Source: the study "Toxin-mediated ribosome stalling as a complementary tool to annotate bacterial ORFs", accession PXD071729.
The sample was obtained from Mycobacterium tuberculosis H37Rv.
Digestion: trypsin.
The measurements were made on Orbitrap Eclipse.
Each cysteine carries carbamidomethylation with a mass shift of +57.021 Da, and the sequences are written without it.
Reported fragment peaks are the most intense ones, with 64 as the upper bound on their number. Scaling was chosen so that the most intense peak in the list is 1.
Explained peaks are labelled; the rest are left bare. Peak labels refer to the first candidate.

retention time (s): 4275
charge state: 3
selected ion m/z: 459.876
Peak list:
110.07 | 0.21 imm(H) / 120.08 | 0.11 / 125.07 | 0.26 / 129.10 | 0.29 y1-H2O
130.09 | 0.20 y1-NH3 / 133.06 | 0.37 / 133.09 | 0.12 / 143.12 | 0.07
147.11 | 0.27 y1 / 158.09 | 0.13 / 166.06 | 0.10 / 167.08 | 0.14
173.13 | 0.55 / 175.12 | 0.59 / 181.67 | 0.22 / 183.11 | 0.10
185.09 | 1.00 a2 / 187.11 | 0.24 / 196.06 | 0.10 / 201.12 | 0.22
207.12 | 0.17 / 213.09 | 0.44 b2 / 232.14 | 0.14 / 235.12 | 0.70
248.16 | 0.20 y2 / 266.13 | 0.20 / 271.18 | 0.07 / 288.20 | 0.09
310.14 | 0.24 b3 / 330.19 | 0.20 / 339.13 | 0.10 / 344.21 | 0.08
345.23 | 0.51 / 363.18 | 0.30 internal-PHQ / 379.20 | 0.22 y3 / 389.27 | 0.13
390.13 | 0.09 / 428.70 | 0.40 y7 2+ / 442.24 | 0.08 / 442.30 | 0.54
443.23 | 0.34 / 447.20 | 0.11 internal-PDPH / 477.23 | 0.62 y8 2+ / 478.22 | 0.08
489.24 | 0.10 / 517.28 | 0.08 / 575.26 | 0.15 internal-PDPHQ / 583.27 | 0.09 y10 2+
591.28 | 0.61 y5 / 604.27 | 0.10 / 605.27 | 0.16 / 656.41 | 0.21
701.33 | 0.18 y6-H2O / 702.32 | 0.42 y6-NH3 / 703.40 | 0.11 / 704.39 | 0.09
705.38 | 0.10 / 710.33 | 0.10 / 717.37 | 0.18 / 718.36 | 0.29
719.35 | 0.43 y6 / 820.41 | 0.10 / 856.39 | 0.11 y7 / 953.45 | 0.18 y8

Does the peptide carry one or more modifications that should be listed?
No.

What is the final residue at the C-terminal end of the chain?
Lysine, symbol K.

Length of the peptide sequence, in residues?
The peptide has 12 residues.

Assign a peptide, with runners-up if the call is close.
- DPPDPHQPDMTK - 0.99

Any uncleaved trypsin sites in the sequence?
Missed cleavages: none.

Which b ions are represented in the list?
b2 and b3.

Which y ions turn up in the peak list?
y1, y2, y3, y5, y6, y7, y8 and y10.